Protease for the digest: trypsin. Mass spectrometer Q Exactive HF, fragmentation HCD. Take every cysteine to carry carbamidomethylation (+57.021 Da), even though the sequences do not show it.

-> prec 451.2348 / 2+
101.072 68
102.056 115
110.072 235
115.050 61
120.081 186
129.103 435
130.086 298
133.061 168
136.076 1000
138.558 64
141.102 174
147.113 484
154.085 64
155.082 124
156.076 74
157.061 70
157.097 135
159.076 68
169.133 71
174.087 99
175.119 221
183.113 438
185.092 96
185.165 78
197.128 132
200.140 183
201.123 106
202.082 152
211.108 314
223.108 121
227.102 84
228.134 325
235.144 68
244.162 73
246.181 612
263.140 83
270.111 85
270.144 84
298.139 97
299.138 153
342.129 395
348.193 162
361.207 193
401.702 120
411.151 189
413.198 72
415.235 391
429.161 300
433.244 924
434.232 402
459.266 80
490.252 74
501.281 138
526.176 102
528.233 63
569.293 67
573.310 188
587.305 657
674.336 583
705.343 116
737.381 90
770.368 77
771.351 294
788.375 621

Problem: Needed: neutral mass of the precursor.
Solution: The value is 900.455 Da, the product of (m/z − 1.00728) and 2.

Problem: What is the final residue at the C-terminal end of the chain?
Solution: Lysine, i.e. K.

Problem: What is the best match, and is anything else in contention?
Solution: INSPEDVK
Reliability: secure

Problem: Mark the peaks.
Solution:
mz,ion
102.056,immonium E
129.103,y1-H2O
130.086,y1-NH3
147.113,y1
200.140,a2
211.108,b2-NH3
228.134,b2
246.181,y2
298.139,b3-NH3
342.129,internal PED
361.207,y3
429.161,internal SPED
490.252,y4
569.293,y5-H2O
587.305,y5
674.336,y6
770.368,y7-H2O
771.351,y7-NH3
788.375,y7

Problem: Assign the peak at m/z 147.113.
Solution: The annotation at m/z 147.113 is y1, which stands for the last residue (K), charge 1+.

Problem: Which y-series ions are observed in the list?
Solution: y1, y2, y3, y4, y5, y6 and y7.

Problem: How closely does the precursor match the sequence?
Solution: Calculated m/z 451.2349 implies an error of -0.2 ppm.

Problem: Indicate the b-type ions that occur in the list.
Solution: b2.